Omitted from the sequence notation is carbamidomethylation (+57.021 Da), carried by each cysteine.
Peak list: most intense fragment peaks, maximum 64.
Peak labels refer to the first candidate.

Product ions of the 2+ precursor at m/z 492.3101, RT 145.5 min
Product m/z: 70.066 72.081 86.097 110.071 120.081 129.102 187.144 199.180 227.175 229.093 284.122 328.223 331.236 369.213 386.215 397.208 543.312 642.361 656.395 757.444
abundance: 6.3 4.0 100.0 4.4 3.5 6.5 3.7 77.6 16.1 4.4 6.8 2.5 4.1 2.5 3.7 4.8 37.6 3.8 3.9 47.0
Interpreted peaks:
ion	m/z
imm. L/I	86.097
a2	199.180
y7	757.444
y5	543.312
b2	227.175
PDA internal	284.122
y1-H2O	129.102
imm. P	70.066
LPDA internal	397.208
y3	331.236
y6	656.395
b3	328.223
Shortlist:
1. LITLPDAIK 99%
Elemental formula: C46H82N10O13 | Theoretical neutral mass: 982.6063 Da | Explained intensity: 91% | From protein: Probable chromosome-partitioning protein ParB (parB, P0A151) | Stretches of unproven order: P5-D6, A7-K9

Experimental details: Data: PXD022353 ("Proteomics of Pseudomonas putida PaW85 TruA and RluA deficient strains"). Derived from Pseudomonas putida KT2440. Experimental condition: strain: PaW85 (KT2440 isogenic); material: whole cells; genotype: wild type; medium: M9 glucose + casamino acids; time: mid-log phase. Enzyme: trypsin. Data acquired on LTQ Orbitrap XL.